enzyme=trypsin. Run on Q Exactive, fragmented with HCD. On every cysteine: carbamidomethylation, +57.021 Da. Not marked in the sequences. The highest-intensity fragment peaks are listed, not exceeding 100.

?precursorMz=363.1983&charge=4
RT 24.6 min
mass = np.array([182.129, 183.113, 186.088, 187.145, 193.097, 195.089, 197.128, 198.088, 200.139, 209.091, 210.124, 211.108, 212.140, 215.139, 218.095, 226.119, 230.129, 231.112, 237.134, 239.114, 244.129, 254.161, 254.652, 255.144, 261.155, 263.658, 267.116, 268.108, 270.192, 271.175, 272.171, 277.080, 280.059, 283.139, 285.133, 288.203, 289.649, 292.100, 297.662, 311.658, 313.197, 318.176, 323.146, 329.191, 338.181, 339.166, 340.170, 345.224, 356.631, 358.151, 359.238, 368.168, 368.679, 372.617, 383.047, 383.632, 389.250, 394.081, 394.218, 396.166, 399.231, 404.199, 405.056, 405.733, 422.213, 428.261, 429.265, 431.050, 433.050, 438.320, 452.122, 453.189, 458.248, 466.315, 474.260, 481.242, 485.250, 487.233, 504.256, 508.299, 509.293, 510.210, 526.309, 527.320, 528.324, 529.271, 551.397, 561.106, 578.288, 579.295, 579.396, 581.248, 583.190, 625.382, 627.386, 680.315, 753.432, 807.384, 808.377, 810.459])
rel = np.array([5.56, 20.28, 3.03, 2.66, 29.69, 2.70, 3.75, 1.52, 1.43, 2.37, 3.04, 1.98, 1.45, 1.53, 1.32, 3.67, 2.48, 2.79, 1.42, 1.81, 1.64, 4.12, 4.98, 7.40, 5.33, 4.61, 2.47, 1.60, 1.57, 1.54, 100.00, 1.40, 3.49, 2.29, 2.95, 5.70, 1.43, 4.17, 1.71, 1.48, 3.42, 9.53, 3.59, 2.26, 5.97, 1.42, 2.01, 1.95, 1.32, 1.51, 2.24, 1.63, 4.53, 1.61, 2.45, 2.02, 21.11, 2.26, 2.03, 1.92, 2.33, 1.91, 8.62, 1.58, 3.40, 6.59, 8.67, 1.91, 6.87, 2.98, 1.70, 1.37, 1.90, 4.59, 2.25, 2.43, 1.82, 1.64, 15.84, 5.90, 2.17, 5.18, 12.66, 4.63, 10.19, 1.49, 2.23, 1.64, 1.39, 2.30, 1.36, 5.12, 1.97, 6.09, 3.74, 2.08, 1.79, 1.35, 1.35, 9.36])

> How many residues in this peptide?
Residue count: 13.

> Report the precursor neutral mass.
1448.764 Da, found by subtracting 1.00728 from the m/z and multiplying the difference by 4.

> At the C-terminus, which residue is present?
Arginine, R.

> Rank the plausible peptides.
- QVQFHGGAVHTLR (99%)

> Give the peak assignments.
| m/z | ion |
|---|---|
| 288.203 | y2 |
| 389.250 | y3 |
| 526.309 | y4 |
| 263.658 | y4++ |
| 625.382 | y5 |
| 753.432 | y7 |
| 810.459 | y8 |
| 405.733 | y8++ |
| 474.260 | y9++ |
| 270.192 | y2-H2O |
| 271.175 | y2-NH3 |
| 508.299 | y4-H2O |
| 254.652 | y4-H2O++ |
| 255.144 | y4-NH3++ |
| 210.124 | b2-H2O |
| 211.108 | b2-NH3 |
| 338.181 | b3-H2O |
| 339.166 | b3-NH3 |
| 485.250 | b4-H2O |
| 311.658 | b5-H2O++ |
| 680.315 | b6-NH3 |
| 340.170 | b6-H2O++ |
| 368.679 | b7-H2O++ |
| 807.384 | b8-H2O |
| 808.377 | b8-NH3 |
| 404.199 | b8-H2O++ |
| 200.139 | a2 |
| 186.088 | int. GGA |
| 323.146 | int. HGGA |